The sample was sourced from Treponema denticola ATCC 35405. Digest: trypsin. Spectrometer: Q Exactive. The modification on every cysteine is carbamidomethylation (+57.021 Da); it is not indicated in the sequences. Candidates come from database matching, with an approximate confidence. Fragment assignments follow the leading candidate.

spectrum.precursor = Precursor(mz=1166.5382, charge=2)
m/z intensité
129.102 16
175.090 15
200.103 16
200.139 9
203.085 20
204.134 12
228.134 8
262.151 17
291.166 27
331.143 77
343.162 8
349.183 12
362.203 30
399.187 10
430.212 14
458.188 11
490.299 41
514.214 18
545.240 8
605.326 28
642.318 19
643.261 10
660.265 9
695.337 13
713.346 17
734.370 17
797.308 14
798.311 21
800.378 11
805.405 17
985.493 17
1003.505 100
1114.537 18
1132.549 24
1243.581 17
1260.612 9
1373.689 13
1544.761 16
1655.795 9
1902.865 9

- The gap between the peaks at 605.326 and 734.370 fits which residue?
  For a gap of 129.044, the match is glutamate (E), with residue mass 129.043.

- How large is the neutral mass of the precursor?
  It comes to 2331.062 Da, via (m/z − 1.00728) × 2.

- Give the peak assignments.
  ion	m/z
y1-H2O	129.102
a2	175.090
int. AQ	200.103
int. KA	200.139
b2	203.085
y2	204.134
int. QV	228.134
y3	291.166
b3	331.143
int. QVD	343.162
y4	362.203
int. EPTA	399.187
b4	430.212
int. QVDD	458.188
y5	490.299
int. PTAED	514.214
b5	545.240
y6	605.326
b6	660.265
y7	734.370
y8	805.405
y10-H2O	985.493
y10	1003.505
y11-H2O	1114.537
y11	1132.549
y12-NH3	1243.581
y12	1260.612
y13	1373.689
y15	1544.761
y16-NH3	1655.795
y18	1902.865

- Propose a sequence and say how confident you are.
  MAQVDDQGNLQEPTAEDKASGK
Conf.: 0.99

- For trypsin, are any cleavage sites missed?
  Count: 1. Location: after K18.